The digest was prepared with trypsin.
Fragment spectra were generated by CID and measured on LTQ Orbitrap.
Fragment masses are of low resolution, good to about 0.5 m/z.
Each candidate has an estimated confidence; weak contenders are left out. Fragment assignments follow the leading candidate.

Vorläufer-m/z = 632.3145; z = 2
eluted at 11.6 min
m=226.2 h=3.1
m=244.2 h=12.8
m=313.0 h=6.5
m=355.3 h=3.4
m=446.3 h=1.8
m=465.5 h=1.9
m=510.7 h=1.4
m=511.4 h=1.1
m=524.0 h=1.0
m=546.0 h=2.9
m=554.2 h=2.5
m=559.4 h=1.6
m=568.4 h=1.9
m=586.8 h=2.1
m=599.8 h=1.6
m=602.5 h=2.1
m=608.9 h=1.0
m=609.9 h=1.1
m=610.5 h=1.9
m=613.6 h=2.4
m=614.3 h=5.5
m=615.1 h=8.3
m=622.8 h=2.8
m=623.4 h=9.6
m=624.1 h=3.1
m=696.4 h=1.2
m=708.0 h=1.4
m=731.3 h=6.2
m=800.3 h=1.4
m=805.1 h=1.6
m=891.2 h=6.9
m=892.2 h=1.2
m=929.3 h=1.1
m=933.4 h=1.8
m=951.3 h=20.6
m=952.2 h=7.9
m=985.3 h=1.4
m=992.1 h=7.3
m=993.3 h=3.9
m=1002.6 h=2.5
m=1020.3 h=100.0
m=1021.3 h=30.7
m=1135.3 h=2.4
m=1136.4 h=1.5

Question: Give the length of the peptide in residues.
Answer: 11 residues long.

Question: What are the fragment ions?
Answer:
244.2,y2
951.3,y8
554.2,y9^2
313.0,b3
731.3,b7
891.2,b8
1020.3,b9
623.4,prec-H2O^2
892.2,b8+i
952.2,y8+i
1021.3,b9+i

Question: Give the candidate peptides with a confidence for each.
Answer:
  GVRPGTYC[+57.0215]EPK [99%]

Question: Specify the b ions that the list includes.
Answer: b3, b7, b8 and b9.